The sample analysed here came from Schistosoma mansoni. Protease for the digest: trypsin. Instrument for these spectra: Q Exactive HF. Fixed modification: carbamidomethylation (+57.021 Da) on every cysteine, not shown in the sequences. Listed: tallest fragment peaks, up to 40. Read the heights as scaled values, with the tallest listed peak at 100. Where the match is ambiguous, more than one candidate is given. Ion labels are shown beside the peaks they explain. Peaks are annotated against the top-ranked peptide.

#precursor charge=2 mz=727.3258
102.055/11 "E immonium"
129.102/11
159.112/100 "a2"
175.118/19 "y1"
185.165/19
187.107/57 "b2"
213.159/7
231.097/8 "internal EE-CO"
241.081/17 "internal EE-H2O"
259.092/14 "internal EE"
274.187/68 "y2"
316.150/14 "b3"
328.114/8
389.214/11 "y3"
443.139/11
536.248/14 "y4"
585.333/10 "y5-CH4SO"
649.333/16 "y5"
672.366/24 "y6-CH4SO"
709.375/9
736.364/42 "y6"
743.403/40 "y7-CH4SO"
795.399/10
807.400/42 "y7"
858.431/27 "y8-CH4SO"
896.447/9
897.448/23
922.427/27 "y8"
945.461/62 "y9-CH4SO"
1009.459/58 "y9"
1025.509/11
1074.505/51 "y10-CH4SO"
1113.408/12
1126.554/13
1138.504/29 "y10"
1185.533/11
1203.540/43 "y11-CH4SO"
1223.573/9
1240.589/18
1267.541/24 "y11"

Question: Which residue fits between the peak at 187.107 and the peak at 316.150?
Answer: The peaks are 129.043 apart, matching glutamate (E) with residue mass 129.043.

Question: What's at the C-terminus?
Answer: R = arginine.

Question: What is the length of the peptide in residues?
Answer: A total of 13 residues.

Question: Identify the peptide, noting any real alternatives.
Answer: {"SVEESDASLM[Oxidation]DVR": "99%"}

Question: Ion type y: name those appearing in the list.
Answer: y1, y2, y3, y4, y5, y6, y7, y8, y9, y10 and y11.

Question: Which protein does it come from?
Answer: Tyrosinase_Cu-bd domain-containing protein (A0A5K4F665), residues 1323 to 1335; number of other genes with the same peptide: 1.